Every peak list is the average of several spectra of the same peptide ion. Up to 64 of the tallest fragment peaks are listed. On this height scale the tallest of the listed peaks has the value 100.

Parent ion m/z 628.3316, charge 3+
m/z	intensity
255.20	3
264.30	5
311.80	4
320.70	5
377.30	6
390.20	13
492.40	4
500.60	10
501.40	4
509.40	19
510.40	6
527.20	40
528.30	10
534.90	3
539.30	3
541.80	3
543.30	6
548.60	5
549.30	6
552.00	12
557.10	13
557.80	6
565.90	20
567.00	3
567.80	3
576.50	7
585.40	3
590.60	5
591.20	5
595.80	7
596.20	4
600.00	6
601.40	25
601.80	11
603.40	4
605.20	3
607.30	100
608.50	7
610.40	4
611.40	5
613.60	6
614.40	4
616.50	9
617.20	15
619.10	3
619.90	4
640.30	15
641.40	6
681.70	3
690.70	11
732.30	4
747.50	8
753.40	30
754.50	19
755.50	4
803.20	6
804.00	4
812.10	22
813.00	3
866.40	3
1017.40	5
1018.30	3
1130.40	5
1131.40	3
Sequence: LM[Oxidation]DKVENGNIILHTNR - 99%
Modified residues: oxidation on M2 | Formula: C79H135N25O26S | Monoisotopic mass: 1881.9731 Da | Bond coverage: 9 of 15 | From protein: Thioredoxin reductase (trxB, P0A9P4) | Organism: Escherichia coli | Order not shown by the fragments: L1-M2, D3-K4, N7-N9, T14-R16
Ions assigned: y3 (390.20), b9-H2O^2 or b9-NH3^2 (500.60), b9^2 (509.40), y4 (527.20), y4 M+1 (528.30), b10-H2O^2 or b10-NH3^2 (557.10), b10^2 (565.90), y10^2 (576.50), b5 (603.40), y5 (640.30), y5 M+1 (641.40), y12^2 (690.70), b6 (732.30), b13^2 (747.50), y6 (753.40), y14^2 (812.10), y7 (866.40), b9 (1017.40), b9 M+1 (1018.30), b10 (1130.40), b10 M+1 (1131.40)

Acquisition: Material from Escherichia coli was analysed. The spectra were recorded with CID fragmentation. Low-resolution MS/MS; allow 0.5 m/z on fragment masses.